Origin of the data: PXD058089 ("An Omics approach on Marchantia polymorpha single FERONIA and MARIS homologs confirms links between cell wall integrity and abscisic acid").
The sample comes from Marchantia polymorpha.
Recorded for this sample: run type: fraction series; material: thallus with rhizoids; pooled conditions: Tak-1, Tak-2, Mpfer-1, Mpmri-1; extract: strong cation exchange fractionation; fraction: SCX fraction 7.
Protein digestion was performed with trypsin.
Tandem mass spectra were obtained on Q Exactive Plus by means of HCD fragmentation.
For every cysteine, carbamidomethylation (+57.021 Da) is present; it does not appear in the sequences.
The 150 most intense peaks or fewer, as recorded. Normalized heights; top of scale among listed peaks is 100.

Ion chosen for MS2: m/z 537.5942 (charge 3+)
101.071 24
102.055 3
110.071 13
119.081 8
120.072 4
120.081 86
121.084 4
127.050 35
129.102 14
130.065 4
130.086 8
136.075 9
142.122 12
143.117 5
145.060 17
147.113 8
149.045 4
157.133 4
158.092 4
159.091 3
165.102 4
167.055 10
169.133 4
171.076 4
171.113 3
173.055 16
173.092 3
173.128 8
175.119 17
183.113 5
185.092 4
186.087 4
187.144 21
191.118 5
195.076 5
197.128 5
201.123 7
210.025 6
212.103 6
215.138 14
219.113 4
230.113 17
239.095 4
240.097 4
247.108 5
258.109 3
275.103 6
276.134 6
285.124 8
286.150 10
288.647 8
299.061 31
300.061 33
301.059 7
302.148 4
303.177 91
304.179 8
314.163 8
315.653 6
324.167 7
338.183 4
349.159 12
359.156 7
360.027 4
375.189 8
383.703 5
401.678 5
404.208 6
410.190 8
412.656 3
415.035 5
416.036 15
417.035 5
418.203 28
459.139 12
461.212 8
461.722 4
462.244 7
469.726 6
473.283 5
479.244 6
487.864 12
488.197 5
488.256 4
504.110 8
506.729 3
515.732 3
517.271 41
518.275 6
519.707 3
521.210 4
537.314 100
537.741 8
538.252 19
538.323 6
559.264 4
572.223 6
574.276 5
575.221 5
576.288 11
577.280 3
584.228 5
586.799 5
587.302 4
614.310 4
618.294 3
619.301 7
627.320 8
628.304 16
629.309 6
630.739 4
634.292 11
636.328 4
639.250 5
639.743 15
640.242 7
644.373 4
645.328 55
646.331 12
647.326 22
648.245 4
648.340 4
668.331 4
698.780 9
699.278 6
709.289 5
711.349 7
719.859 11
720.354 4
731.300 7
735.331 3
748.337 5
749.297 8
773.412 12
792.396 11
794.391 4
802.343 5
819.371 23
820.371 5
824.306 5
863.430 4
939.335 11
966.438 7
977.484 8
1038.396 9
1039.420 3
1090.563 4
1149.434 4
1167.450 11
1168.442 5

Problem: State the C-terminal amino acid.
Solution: R, that is, arginine.

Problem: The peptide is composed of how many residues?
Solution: Peptide length = 14 residues.

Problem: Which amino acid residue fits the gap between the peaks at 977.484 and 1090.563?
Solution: Measured gap 113.079 versus residue mass 113.084: a match to leucine or isoleucine (L/I).

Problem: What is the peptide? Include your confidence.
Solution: GDPNHLNAFQVDQR, confident

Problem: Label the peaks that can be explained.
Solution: 101.071 -> imm Q; 110.071 -> imm H; 120.081 -> imm F; 121.084 -> imm F+i; 145.060 -> a2; 158.092 -> y1-NH3; 173.055 -> b2; 175.119 -> y1; 186.087 -> internal NA; 191.118 -> internal AF-CO; 212.103 -> internal PN; 219.113 -> internal AF; 276.134 -> internal FQ; 286.150 -> y2-NH3; 303.177 -> y2; 304.179 -> y2+i; 314.163 -> y5-H2O^2; 349.159 -> internal PNH; 401.678 -> b8-NH3^2; 410.190 -> b8^2; 418.203 -> y3; 461.212 -> internal NAFQ; 462.244 -> internal PNHL; 517.271 -> y4; 518.275 -> y4+i; 521.210 -> b5; 576.288 -> internal PNHLN; 614.310 -> y10^2; 627.320 -> y5-H2O; 628.304 -> y5-NH3; 629.309 -> y5-NH3+i; 634.292 -> b6; 645.328 -> y5; 646.331 -> y5+i; 647.326 -> internal PNHLNA; 711.349 -> y12-NH3^2; 719.859 -> y12^2; 731.300 -> b7-NH3; 748.337 -> b7; 792.396 -> y6; 802.343 -> b8-NH3; 819.371 -> b8; 820.371 -> b8+i; 863.430 -> y7; 966.438 -> b9; 977.484 -> y8; 1090.563 -> y9

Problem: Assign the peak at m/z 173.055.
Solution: m/z 173.055 = b2; the first 2 residues (GD), charge 1+.

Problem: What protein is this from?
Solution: DNA-directed RNA polymerases I, II, and III subunit RPABC3 (MARPO_0108s0062, A0A2R6WCZ2), residues 123 to 136.